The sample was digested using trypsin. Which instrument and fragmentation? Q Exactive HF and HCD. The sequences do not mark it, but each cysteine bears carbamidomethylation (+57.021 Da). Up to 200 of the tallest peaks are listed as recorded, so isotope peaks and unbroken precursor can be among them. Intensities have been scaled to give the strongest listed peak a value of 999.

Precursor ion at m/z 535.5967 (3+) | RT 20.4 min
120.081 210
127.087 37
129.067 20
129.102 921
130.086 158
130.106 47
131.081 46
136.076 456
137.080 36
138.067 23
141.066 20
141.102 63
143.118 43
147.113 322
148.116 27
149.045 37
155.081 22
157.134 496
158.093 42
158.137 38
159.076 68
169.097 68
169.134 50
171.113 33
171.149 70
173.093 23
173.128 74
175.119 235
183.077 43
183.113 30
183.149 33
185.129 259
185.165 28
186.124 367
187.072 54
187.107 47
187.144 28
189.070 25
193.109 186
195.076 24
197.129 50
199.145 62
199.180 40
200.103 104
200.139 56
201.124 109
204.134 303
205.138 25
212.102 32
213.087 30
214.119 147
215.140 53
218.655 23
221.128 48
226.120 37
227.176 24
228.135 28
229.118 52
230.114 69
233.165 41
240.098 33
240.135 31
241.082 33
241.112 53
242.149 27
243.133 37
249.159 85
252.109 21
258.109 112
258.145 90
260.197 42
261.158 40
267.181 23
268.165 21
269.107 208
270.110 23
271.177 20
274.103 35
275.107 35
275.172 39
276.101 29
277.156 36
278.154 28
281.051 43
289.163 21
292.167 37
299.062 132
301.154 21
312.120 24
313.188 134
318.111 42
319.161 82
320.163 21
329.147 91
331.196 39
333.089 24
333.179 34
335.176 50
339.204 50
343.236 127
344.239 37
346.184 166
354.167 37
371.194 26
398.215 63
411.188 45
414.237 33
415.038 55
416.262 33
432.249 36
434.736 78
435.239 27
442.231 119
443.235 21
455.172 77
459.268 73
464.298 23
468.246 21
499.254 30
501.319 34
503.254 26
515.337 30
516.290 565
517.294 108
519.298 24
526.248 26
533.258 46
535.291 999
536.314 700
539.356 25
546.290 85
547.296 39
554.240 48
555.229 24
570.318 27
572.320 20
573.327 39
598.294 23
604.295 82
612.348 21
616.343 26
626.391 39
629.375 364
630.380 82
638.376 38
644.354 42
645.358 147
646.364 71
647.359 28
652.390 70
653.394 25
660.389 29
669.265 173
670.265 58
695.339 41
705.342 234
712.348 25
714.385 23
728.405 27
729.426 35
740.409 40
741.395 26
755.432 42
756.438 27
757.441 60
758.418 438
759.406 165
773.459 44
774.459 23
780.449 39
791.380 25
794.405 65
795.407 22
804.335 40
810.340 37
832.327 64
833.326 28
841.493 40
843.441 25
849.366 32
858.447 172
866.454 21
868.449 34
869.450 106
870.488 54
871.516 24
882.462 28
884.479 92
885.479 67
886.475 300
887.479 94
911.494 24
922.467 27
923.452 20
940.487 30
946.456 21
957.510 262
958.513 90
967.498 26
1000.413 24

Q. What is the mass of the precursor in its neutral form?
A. 1603.768 Da, i.e. (m/z − 1.00728) × 3.

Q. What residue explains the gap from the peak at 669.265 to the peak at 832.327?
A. Gap: 163.062 | Match: tyrosine (Y) | Residue mass: 163.063

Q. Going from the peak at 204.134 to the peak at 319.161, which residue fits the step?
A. Difference 115.027, in line with aspartate (D) (residue mass 115.027).

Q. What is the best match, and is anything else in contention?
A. HMGEVDYKVNIDGK (high)

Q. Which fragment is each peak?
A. 129.102 is y1-H2O, 130.086 is y1-NH3, 130.106 is y1-H2O iso1, 136.076 is imm. Y, 137.080 is imm. Y iso1, 147.113 is y1, 148.116 is y1 iso1, 186.124 is y2-H2O, 187.107 is y2-NH3, 204.134 is y2, 205.138 is y2 iso1, 241.112 is a2, 269.107 is b2, 270.110 is b2 iso1, 301.154 is y3-H2O, 319.161 is y3, 320.163 is y3 iso1, 414.237 is y4-H2O, 432.249 is y4, 455.172 is b4, 526.248 is a5, 546.290 is y5, 547.296 is y5 iso1, 554.240 is b5, 645.358 is y6, 646.364 is y6 iso1, 669.265 is b6, 670.265 is b6 iso1, 773.459 is y7, 774.459 is y7 iso1, 804.335 is a7, 832.327 is b7, 833.326 is b7 iso1
Probably co-isolated: IAQEIGLGNR, charge 2, m/z 535.80; its peaks: 175.119 is y1, 185.129 is b2, 289.163 is y2, 313.188 is b3, 346.184 is y3, 442.231 is b4, 459.268 is y4, 516.290 is y5, 629.375 is y6, 758.418 is y7, 886.475 is y8, 957.510 is y9